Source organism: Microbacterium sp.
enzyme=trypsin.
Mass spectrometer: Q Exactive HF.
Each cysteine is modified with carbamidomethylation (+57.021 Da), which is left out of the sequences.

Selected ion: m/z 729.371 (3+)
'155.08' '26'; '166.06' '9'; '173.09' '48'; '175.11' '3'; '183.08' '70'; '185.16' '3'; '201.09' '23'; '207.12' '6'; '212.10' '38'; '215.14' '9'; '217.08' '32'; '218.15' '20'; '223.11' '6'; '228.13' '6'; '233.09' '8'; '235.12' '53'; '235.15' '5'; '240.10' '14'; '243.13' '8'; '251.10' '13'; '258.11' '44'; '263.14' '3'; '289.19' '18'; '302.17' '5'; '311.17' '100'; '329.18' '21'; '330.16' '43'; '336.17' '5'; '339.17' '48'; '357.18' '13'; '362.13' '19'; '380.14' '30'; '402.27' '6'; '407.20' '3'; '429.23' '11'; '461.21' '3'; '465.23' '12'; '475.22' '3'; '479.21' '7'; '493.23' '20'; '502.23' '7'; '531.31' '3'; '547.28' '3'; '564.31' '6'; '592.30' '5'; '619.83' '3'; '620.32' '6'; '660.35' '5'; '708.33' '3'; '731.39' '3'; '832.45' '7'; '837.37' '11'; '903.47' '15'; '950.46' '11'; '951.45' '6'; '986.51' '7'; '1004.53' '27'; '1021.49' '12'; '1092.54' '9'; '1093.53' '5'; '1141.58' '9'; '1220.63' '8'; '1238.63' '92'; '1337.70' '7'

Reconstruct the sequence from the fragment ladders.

For precursor m/z 729.371 and charge 3+: neutral mass 2185.091 Da.

Series: y; read from: C-terminus; start: water plus a proton (19.018):
y2 218.15: +199.13 = tentatively A + K, order unknown
y3 289.19: +71.04 = A
y4 402.27: +113.08 = L/I
y5 531.31: +129.04 = E
y6 660.35: +129.04 = E
y7 731.39: +71.04 = A
y8 832.45: +101.06 = T
y9 903.47: +71.02 = A
y10 1004.53: +101.06 = T
y11 1141.58: +137.05 = H
y12 1238.63: +97.05 = P
y13 1337.70: +99.07 = V
From the last y ion to the whole peptide (MH+): 848.40 = an unassigned stretch

b fragments, read from the N-terminus, starting with one proton (1.007):
b2 201.09: +200.08 = tentatively A + E, order unknown
b3 258.11: +57.02 = G
b4 357.18: +99.07 = V

The complement of y 1337.70 lies 492.23 from b 357.18: an unassigned stretch

Result: (200.08 Da)GV(492.23 Da)VPHTATAEELA(199.13 Da), incomplete where a mass is shown. Leu and Ile weigh the same, so both are written L.

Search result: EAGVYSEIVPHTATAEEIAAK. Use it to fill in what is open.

- EA: calculated 200.080, observed 200.08
- YSEI: calculated 492.222, observed 492.23
- AK: calculated 199.132, observed 199.13
Its calculated mass is 2185.090 Da, and the precursor gives 2185.091.

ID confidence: confident
Peak assignments:
* 218.15 = y2+
* 289.19 = y3+
* 402.27 = y4+
* 531.31 = y5+
* 660.35 = y6+
* 731.39 = y7+
* 832.45 = y8+
* 903.47 = y9+
* 1004.53 = y10+
* 1141.58 = y11+
* 1238.63 = y12+
* 619.83 = y12++
* 1337.70 = y13+
* 201.09 = b2+
* 258.11 = b3+
* 357.18 = b4+
* 986.51 = y10-H2O+
* 1220.63 = y12-H2O+
* 183.08 = b2-H2O+
* 240.10 = b3-H2O+
* 339.17 = b4-H2O+
* 502.23 = b5-H2O+
* 173.09 = a2+
* 329.18 = a4+
* 207.12 = internal-PH-CO
* 215.14 = internal-EI-CO
* 217.08 = internal-SE
* 223.11 = internal-YS-CO
* 228.13 = internal-AGV
* 233.09 = internal-YS-H2O
* 235.12 = internal-PH
* 235.15 = internal-VY-CO
* 243.13 = internal-EI
* 251.10 = internal-YS
* 263.14 = internal-VY
* 330.16 = internal-SEI
* 336.17 = internal-PHT
* 362.13 = internal-YSE-H2O
* 380.14 = internal-YSE
* 407.20 = internal-PHTA
* 429.23 = internal-SEIV
* 479.21 = internal-VYSE
* 493.23 = internal-YSEI